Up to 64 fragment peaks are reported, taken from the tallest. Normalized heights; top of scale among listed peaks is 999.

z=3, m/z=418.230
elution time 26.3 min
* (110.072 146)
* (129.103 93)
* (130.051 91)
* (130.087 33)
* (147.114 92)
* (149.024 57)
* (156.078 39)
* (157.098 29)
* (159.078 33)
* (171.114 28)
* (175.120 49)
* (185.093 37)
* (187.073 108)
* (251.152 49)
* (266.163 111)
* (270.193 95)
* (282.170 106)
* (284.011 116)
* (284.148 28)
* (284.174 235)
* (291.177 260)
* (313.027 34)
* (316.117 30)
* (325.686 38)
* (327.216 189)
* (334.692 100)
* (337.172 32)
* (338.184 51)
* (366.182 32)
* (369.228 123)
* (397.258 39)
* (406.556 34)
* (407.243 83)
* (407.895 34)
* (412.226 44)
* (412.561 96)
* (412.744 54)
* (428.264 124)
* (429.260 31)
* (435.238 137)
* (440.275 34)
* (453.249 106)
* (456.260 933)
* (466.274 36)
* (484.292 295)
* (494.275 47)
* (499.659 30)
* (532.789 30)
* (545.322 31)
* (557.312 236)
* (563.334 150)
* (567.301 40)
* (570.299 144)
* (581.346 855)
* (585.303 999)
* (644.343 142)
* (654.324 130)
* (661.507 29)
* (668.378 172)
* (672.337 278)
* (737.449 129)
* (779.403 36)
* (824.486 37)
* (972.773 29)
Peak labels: 147.114 [y1], 284.174 [y2], 397.258 [y3], 484.292 [y4], 581.346 [y5], 291.177 [y5++], 668.378 [y6], 334.692 [y6++], 270.193 [b2], 327.216 [b3], 456.260 [b4], 585.303 [b5], 672.337 [b6], 129.103 [y1-H2O], 130.087 [y1-NH3], 266.163 [y2-H2O], 563.334 [y5-H2O], 282.170 [y5-H2O++], 325.686 [y6-H2O++], 779.403 [y7-H2O], 284.148 [b5-H2O++], 654.324 [b6-H2O], 428.264 [a4], 557.312 [a5], 644.343 [a6], 412.226 [p-H2O+++], 157.098 [SP-CO internal], 159.078 [GE-CO internal], 171.114 [LG internal], 185.093 [SP internal], 187.073 [GE internal], 251.152 [LH internal], 316.117 [GEE internal], 338.184 [SLH internal], 435.238 [PSLH internal], 110.072 [immonium H]
Sequences that fit:
#1 RLGEESPSLHK: near certain
PTMs: none | Chemical formula: C53H89N17O18 | Monoisotopic mass: 1251.6571 Da | Organism: Homo sapiens | Order not fixed by the main ion series: R1-L2

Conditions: The sample originates from Homo sapiens. Fragmentation = HCD.